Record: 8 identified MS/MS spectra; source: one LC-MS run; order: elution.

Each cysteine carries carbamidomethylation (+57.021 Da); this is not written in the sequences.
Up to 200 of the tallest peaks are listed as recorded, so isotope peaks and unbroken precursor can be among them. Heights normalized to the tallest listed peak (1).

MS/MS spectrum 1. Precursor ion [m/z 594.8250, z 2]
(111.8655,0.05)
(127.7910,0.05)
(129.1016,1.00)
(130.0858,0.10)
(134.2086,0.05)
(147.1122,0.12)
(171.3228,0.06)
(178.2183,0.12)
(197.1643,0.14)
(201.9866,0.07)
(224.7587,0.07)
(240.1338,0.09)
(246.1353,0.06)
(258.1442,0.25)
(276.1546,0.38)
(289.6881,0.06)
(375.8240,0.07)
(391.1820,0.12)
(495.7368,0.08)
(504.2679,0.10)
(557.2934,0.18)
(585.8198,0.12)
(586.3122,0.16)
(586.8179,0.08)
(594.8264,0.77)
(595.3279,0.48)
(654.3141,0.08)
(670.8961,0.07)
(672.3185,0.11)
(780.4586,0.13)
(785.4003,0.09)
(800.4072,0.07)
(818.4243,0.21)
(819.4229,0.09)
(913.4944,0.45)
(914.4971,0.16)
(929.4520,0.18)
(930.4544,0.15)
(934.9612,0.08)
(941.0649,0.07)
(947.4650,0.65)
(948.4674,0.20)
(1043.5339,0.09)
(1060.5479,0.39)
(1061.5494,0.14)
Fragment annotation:
147.1122	y1 +K
276.1546	y2 +E
391.1820	y3 +D
504.2679	y4 +I
818.4243	y7 +GEK
947.4650	y8 +E
1060.5479	y9 +I
557.2934	b5
913.4944	b8 +KID
129.1016	y1-H2O
130.0858	y1-NH3
258.1442	y2-H2O
800.4072	y7-H2O
929.4520	y8-H2O
780.4586	b7-H2O
585.8198	parent-H2O^2+
586.3122	parent-NH3^2+
594.8264	parent^2+
586.8179	parent-NH3^2+ M+1
595.3279	parent^2+ M+1
819.4229	y7 M+1
914.4971	b8 M+1
930.4544	y8-H2O M+1
948.4674	y8 M+1
1061.5494	y9 M+1
Suggested sequence: KIEGEKIDEK
ID confidence: very high
Next best: none
Modifications: none; Precursor mass error: -3.6 ppm; Observed mass: 1187.635 Da

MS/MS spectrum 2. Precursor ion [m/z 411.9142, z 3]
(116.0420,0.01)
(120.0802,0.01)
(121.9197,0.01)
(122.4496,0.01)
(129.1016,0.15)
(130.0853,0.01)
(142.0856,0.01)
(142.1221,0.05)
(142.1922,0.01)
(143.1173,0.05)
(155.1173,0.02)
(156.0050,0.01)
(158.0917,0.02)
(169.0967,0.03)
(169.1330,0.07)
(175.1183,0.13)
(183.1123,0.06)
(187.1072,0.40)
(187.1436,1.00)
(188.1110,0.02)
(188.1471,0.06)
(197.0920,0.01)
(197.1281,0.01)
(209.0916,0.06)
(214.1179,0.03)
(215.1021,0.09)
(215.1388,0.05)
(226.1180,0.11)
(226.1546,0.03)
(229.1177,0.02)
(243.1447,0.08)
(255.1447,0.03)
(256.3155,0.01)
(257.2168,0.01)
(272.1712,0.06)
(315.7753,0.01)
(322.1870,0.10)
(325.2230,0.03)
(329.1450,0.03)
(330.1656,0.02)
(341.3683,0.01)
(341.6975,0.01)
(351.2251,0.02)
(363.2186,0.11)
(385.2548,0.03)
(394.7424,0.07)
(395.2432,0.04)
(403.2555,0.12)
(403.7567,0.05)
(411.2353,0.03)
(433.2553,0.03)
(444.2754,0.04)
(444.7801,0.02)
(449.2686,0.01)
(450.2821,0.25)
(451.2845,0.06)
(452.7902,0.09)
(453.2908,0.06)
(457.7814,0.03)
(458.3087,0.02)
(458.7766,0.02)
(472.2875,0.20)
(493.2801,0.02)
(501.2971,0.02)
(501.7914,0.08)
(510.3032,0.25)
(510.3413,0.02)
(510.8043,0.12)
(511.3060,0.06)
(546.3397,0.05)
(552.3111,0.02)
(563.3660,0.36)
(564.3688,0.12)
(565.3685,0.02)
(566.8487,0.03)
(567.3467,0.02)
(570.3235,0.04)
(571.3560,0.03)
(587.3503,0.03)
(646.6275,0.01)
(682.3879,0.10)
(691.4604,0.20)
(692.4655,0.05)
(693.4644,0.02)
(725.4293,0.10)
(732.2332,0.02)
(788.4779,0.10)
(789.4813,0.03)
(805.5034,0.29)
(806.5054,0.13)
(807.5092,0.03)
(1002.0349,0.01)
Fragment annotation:
175.1183	y1 +R
322.1870	y2 +F
450.2821	y3 +K
563.3660	y4 +L
691.4604	y5 +K
805.5034	y6 +N
403.2555	y6^2+
452.7902	y7^2+ +V
510.3032	y8^2+ +D
566.8487	y9^2+ +I
215.1388	b2 +TI
330.1656	b3 +D
158.0917	y1-NH3
433.2553	y3-NH3
546.3397	y4-NH3
788.4779	y6-NH3
394.7424	y6-NH3^2+
444.2754	y7-NH3^2+
501.2971	y8-H2O^2+
501.7914	y8-NH3^2+
197.1281	b2-H2O
187.1436	a2
187.1072	DV-CO internal
214.1179	VN internal
215.1021	DV internal
229.1177	ID internal
243.1447	NK internal
329.1450	DVN internal
120.0802	immonium F
188.1110	DV-CO internal M+1
188.1471	a2 M+1
395.2432	y6-NH3^2+ M+1
403.7567	y6^2+ M+1
444.7801	y7-NH3^2+ M+1
451.2845	y3 M+1
453.2908	y7^2+ M+1
510.8043	y8^2+ M+1
511.3060	y8^2+ M+2
564.3688	y4 M+1
565.3685	y4 M+2
567.3467	y9^2+ M+1
692.4655	y5 M+1
693.4644	y5 M+2
789.4813	y6-NH3 M+1
806.5054	y6 M+1
807.5092	y6 M+2
Suggested sequence: TIDVNKLKFR
ID confidence: very high
Next best: none
Modifications: none; Precursor mass error: -2.7 ppm; Observed mass: 1232.721 Da

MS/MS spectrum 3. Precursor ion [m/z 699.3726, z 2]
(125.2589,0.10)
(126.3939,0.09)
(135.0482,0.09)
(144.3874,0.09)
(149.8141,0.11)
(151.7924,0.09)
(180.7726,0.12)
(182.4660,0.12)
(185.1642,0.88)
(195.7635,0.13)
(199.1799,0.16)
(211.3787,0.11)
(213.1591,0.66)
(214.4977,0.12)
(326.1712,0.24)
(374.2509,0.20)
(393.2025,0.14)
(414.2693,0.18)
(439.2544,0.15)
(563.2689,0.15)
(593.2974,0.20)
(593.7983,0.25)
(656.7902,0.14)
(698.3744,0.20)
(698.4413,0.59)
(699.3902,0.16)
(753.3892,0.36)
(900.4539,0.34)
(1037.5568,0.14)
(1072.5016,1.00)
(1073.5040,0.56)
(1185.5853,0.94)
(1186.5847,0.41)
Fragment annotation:
374.2509	y3 +KAR
753.3892	y6 +YTD
900.4539	y7 +F
1072.5016	y9 +GD
1185.5853	y10 +L
593.2974	y10^2+
213.1591	b2 +VL
185.1642	a2
593.7983	y10^2+ M+1
1073.5040	y9 M+1
1186.5847	y10 M+1
Suggested sequence: VLLGDFYTDKAR
ID confidence: high
Next best: none
Modifications: none; Precursor mass error: -3.2 ppm; Observed mass: 1396.731 Da

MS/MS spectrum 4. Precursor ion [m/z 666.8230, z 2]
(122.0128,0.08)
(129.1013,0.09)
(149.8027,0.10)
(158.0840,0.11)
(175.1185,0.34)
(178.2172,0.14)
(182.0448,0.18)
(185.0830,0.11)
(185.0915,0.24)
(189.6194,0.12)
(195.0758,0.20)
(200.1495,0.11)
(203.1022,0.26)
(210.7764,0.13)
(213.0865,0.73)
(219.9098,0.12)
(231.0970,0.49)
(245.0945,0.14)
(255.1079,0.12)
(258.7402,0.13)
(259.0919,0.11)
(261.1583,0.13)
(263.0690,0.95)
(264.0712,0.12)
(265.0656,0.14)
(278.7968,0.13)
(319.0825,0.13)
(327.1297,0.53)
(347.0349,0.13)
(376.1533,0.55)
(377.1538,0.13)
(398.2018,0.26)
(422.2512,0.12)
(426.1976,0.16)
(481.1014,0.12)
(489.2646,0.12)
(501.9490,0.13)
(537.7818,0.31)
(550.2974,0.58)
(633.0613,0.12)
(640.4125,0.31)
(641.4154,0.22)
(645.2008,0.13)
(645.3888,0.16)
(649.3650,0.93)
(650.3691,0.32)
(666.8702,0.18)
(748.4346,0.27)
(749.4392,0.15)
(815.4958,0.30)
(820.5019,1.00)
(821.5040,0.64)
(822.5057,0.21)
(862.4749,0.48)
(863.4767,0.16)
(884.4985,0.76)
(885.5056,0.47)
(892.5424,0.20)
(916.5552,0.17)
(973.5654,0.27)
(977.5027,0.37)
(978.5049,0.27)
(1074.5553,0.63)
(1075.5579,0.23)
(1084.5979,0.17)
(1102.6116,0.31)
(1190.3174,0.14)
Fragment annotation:
175.1185	y1 +R
550.2974	y4 +FID
649.3650	y5 +V
748.4346	y6 +V
862.4749	y7 +N
977.5027	y8 +D
1074.5553	y9 +P
537.7818	y9^2+
259.0919	b2 +EE
231.0970	a2
327.1297	PDN internal
426.1976	PDNV internal
650.3691	y5 M+1
749.4392	y6 M+1
863.4767	y7 M+1
978.5049	y8 M+1
1075.5579	y9 M+1
Suggested sequence: EEPDNVVFIDR
ID confidence: very high
Next best: none
Modifications: none; Precursor mass error: -3.2 ppm; Observed mass: 1331.631 Da

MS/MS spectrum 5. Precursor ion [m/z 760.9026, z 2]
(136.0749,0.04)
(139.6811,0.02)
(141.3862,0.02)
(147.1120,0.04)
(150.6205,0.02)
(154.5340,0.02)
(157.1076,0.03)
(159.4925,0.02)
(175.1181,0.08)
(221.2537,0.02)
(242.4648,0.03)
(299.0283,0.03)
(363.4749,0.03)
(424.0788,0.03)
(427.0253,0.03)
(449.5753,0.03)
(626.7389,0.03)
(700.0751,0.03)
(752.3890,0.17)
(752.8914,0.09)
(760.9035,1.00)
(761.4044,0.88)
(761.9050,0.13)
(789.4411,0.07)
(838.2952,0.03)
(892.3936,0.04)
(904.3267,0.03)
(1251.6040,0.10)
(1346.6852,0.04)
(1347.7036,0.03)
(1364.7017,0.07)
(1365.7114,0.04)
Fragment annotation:
175.1181	y1 +R
892.3936	y7
1251.6040	y10 +VFI
1364.7017	y11 +L
789.4411	b6
1346.6852	b11
157.1076	y1-H2O
752.3890	parent-NH3^2+
760.9035	parent^2+
752.8914	parent-NH3^2+ M+1
761.4044	parent^2+ M+1
761.9050	parent^2+ M+2
1365.7114	y11 M+1
Suggested sequence: RLVFICPPFSER
ID confidence: high
Next best: none
Modifications: only the fixed ones; Precursor mass error: -4.1 ppm; Observed mass: 1519.791 Da

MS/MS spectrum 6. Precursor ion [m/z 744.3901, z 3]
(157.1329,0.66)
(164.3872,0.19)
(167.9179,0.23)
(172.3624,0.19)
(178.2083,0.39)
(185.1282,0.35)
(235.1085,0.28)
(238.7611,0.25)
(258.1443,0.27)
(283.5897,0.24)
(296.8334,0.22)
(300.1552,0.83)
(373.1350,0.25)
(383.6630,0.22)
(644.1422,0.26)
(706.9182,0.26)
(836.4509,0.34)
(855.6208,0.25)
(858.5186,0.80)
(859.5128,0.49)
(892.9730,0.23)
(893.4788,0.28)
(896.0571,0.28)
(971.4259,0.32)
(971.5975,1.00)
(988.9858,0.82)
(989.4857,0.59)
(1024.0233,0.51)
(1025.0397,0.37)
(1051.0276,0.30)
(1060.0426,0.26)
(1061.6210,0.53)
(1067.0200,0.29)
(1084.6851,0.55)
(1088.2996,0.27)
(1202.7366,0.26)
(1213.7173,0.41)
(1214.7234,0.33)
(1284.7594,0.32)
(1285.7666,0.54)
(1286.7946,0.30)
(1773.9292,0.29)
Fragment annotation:
858.5186	y7
971.5975	y8 +I
1084.6851	y9 +I
1213.7173	y10 +E
1284.7594	y11 +A
706.9182	y12^2+ +Q
892.9730	y15^2+ +NEE
1024.0233	y17^2+ +DF
185.1282	b2 +IA
300.1552	b3 +D
258.1443	y2-NH3
1051.0276	y18-NH3^2+
157.1329	a2
373.1350	NEE internal
893.4788	y15^2+ M+1
1214.7234	y10 M+1
Suggested sequence: IADFNEEQAEIISNRIIQK
ID confidence: very high
Next best: none
Modifications: none; Precursor mass error: -4.9 ppm; Observed mass: 2230.148 Da

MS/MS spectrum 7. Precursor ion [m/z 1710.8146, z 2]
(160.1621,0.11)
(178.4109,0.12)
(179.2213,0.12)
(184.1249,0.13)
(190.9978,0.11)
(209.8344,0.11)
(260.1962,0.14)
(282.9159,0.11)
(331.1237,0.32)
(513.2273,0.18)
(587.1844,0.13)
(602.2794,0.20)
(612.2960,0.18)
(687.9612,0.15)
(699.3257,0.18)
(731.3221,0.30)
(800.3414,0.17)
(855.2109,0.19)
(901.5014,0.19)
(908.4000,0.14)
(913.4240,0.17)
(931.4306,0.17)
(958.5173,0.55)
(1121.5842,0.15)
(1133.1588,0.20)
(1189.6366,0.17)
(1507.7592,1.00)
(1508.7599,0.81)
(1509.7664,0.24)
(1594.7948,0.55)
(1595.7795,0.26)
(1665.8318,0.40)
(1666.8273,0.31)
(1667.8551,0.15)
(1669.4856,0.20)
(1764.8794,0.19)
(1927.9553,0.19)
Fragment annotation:
260.1962	y2 +LK
901.5014	y8
958.5173	y9 +G
1121.5842	y10 +Y
1507.7592	y14
1594.7948	y15 +S
1665.8318	y16 +A
1764.8794	y17 +V
1927.9553	y18 +Y
331.1237	b3 +TND
602.2794	b6 +VTA
731.3221	b7 +E
931.4306	b9 +SL
513.2273	b5-H2O
800.3414	b8-H2O
913.4240	b9-H2O
1508.7599	y14 M+1
1509.7664	y14 M+2
1666.8273	y16 M+1
Suggested sequence: TNDVTAESLFNTEAYVASPSTTYGGNEELVLK
ID confidence: high
Next best: none
Modifications: none; Precursor mass error: -3.2 ppm; Observed mass: 3419.615 Da

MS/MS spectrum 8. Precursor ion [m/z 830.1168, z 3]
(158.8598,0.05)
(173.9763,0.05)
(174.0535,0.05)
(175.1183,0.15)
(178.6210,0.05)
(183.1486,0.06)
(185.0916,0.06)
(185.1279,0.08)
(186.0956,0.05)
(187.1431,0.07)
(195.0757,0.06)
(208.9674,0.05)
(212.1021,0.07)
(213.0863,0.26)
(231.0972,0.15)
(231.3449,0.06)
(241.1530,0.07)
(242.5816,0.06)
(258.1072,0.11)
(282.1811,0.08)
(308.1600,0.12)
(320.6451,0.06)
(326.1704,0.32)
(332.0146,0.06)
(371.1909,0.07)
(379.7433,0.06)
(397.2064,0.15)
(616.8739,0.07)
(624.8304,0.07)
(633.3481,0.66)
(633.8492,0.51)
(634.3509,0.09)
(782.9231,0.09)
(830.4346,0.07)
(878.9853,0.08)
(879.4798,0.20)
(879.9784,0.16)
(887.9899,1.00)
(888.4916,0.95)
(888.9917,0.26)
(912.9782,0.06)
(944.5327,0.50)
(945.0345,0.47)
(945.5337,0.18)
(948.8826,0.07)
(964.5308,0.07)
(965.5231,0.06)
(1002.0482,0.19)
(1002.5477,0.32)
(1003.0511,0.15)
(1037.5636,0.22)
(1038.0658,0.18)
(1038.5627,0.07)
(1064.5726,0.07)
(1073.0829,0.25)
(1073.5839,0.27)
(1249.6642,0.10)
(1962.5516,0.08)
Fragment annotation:
175.1183	y1 +R
633.3481	y10^2+
782.9231	y13^2+ +AID
887.9899	y15^2+ +PL
944.5327	y16^2+ +I
1002.0482	y17^2+ +D
1037.5636	y18^2+ +A
1073.0829	y19^2+ +A
231.0972	b2 +ET
964.5308	y8-NH3
624.8304	y10-NH3^2+
878.9853	y15-H2O^2+
879.4798	y15-NH3^2+
1064.5726	y19-NH3^2+
213.0863	b2-H2O
326.1704	b3-H2O
397.2064	b4-H2O
185.1279	LA internal
258.1072	AAD internal
282.1811	PLA internal
371.1909	LAAD internal
633.8492	y10^2+ M+1
634.3509	y10^2+ M+2
879.9784	y15-NH3^2+ M+1
888.4916	y15^2+ M+1
888.9917	y15^2+ M+2
945.0345	y16^2+ M+1
945.5337	y16^2+ M+2
1002.5477	y17^2+ M+1
1003.0511	y17^2+ M+2
1038.0658	y18^2+ M+1
1038.5627	y18^2+ M+2
1073.5839	y19^2+ M+1
Suggested sequence: ETLAADIPLAIDHFRYFAGVIR
ID confidence: high
Next best: none
Modifications: none; Precursor mass error: +0.5 ppm; Observed mass: 2487.329 Da

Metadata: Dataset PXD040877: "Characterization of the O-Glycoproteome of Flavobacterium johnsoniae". This sample is of Flavobacterium johnsoniae UW101 origin. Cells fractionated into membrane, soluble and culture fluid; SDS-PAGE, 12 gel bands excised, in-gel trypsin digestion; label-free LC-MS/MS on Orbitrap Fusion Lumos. Sample details: strain: UW101; extract: SDS-PAGE gel bands, trypsin digest. Peptides were generated by digestion with trypsin. Acquisition instrument: Orbitrap Fusion Lumos.